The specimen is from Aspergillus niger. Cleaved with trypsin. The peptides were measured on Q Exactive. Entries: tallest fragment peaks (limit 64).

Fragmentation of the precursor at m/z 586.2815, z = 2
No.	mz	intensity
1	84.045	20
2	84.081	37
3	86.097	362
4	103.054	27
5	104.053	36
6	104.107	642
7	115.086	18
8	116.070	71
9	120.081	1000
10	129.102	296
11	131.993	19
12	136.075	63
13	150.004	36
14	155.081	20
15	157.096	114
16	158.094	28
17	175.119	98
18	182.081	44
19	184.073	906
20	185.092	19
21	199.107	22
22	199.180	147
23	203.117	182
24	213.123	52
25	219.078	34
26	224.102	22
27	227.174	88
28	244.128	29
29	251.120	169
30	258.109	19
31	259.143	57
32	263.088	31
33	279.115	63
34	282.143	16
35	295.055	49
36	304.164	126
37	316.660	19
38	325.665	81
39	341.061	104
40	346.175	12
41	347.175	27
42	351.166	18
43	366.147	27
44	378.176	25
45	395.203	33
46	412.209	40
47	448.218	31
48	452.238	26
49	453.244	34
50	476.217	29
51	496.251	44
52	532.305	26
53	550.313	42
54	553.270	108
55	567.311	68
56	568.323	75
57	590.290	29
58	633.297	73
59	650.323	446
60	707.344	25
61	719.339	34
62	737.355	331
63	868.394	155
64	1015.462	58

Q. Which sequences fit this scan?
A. GVFMSPGTGYR (very high)

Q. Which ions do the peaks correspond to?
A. y(1)+ = 175.119 | y(3)+ = 395.203 | y(4)+ = 496.251 | y(5)+ = 553.270 | y(6)+ = 650.323 | y(6)++ = 325.665 | y(7)+ = 737.355 | y(8)+ = 868.394 | y(9)+ = 1015.462 | b(2)+ = 157.096 | b(3)+ = 304.164 | y(1)-NH3+ = 158.094 | y(3)-NH3+ = 378.176 | y(6)-NH3+ = 633.297 | y(6)-H2O++ = 316.660 | y(7)-H2O+ = 719.339 | a(2)+ = 129.102 | int(PG) = 155.081 | int(SP) = 185.092 | int(MS) = 219.078 | int(FM-CO) = 251.120 | int(FM) = 279.115 | int(FMS) = 366.147 | imm M = 104.053 | imm F = 120.081 | imm Y = 136.075